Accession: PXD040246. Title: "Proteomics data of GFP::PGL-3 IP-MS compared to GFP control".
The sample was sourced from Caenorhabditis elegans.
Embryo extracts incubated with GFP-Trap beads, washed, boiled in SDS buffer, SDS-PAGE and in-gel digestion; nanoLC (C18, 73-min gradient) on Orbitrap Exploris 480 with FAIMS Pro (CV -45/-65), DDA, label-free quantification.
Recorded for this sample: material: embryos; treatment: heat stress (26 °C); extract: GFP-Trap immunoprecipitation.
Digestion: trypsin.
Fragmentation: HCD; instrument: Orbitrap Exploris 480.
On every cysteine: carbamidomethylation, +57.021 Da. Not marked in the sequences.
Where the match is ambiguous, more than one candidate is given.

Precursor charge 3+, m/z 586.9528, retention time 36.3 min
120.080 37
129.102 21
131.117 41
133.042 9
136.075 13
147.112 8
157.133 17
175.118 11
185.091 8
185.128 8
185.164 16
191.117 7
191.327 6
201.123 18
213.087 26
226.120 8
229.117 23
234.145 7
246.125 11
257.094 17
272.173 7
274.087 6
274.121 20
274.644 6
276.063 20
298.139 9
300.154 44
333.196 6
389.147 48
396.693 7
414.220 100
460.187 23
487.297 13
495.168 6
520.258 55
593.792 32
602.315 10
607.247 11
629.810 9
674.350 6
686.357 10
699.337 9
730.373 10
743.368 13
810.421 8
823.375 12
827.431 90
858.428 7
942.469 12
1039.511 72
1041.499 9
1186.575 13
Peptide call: LCDLAFPDPQDRPSK (near certain)
Modified residues: only the fixed ones; Chemical formula: C76H119N21O25S; Cleavages seen: 12 of 14; Protein: Probable actin-related protein 2/3 complex subunit 3 (arx-5, Q9XWV3); Organism: Caenorhabditis elegans; Precursor neutral mass: 1757.837 Da
Marked peaks:
- 120.080: F immonium
- 129.102: y1-H2O
- 133.042: C(cam) immonium
- 147.112: y1
- 157.133: int LA-CO
- 185.091: int PS
- 185.128: int LA
- 201.123: int DL-CO
- 213.087: int PD
- 229.117: int DL
- 234.145: y2
- 246.125: a2
- 274.121: b2
- 276.063: int CD
- 300.154: int DLA
- 389.147: b3
- 414.220: y7 2+
- 460.187: int CDLA
- 487.297: y4
- 520.258: y9 2+
- 593.792: y10 2+
- 602.315: y5
- 730.373: y6
- 743.368: y13 2+
- 823.375: y14 2+
- 827.431: y7
- 942.469: y8
- 1039.511: y9
- 1186.575: y10